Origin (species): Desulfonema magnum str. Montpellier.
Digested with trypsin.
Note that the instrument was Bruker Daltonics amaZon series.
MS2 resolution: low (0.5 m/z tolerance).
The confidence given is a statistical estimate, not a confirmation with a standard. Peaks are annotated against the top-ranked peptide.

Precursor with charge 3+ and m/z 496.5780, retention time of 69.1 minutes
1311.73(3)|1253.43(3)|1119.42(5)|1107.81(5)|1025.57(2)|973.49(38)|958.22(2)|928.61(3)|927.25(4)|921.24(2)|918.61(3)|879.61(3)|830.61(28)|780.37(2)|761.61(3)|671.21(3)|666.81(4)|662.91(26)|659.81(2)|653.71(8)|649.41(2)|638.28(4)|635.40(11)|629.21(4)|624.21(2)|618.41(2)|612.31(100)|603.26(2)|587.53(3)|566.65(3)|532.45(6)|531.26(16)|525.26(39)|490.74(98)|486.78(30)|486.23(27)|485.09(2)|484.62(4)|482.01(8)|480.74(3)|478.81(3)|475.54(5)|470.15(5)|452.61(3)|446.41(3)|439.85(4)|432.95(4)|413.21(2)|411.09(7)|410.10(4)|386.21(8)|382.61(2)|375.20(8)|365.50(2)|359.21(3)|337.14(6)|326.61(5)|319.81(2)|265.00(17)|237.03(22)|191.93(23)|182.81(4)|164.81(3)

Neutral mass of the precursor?
Take the m/z, subtract 1.00728, multiply what remains by 3, and you get 1486.712 Da.

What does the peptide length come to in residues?
12 residues in total.

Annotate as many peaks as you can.
446.41 is y4 | 359.21 is y6^2+ | 830.61 is y7 | 531.26 is y9^2+ | 612.31 is y10^2+ | 265.00 is b2 | 386.21 is b6^2+ | 410.10 is b3-H2O | 237.03 is a2 | 490.74 is parent-H2O^3+

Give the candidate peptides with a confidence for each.
1. YTYTELRDEVAK	99%